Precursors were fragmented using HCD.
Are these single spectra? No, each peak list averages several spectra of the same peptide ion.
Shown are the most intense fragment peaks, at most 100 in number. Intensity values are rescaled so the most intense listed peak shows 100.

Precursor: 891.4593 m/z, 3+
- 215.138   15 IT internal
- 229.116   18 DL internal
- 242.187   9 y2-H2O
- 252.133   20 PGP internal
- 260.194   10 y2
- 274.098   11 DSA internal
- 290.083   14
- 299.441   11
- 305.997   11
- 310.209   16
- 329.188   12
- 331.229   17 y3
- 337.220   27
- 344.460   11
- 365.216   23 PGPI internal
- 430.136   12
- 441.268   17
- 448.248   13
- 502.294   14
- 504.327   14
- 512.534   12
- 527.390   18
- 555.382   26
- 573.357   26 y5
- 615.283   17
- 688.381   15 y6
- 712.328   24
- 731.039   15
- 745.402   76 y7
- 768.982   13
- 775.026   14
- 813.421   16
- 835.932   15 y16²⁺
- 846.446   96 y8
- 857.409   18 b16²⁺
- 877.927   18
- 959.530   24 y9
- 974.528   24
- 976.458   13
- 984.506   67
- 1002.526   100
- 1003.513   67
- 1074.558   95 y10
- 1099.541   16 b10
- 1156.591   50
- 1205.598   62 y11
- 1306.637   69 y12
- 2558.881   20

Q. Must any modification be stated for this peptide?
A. Yes, this peptide carries carbamidomethylation on C6.

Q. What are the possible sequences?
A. RLSLVC(+57.02)DSAPGPITMDLTGDLEALK 0.99

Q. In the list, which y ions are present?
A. y2, y3, y5, y6, y7, y8, y9, y10, y11, y12 and y16.